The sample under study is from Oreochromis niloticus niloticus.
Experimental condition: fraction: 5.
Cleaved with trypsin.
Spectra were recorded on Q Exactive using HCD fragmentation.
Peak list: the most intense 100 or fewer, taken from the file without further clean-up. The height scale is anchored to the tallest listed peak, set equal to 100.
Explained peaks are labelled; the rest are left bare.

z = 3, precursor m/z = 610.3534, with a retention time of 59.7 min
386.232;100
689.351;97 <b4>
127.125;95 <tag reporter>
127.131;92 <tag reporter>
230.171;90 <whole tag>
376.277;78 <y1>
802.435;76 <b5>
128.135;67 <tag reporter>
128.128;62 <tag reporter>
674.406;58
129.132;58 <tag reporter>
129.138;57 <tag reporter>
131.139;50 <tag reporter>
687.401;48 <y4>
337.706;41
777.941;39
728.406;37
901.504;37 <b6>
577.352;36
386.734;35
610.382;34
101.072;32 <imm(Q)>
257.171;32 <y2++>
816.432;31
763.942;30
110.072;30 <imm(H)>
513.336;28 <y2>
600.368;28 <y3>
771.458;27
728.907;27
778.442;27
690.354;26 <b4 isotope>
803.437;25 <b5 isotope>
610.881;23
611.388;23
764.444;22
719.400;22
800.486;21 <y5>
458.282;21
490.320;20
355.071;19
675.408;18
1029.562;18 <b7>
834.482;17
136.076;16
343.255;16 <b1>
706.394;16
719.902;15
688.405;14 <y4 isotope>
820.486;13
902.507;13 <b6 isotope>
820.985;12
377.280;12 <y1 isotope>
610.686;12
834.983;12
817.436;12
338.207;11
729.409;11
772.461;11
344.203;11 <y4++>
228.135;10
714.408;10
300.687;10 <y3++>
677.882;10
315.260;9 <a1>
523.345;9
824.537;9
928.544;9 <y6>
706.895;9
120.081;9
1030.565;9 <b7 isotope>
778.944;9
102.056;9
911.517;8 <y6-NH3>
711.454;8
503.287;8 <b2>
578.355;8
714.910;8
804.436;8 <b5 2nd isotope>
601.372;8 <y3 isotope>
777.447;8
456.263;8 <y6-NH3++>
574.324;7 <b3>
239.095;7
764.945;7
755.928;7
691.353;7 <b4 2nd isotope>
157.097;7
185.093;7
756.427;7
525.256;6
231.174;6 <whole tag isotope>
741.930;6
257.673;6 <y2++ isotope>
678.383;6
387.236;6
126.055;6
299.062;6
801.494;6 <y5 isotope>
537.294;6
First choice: [TMT6plex]-IC[Carbamidomethyl]ADIVQLSSHK[TMT6plex]
Reliability: confident, 99%
Could also be: none found
Modifications: a TMT 6/10/11-plex tag on the N-terminus, carbamidomethylation on C2 and a TMT 6/10/11-plex tag on K12
Monoisotopic mass: 1828.0282 Da
Share of listed intensity explained: 56%
Backbone bonds with an ion: 11 of 11
From protein: Uncharacterized protein (LOC100534459, I3JKA2)
Organism: Oreochromis niloticus
Precursor neutral mass: 1828.038 Da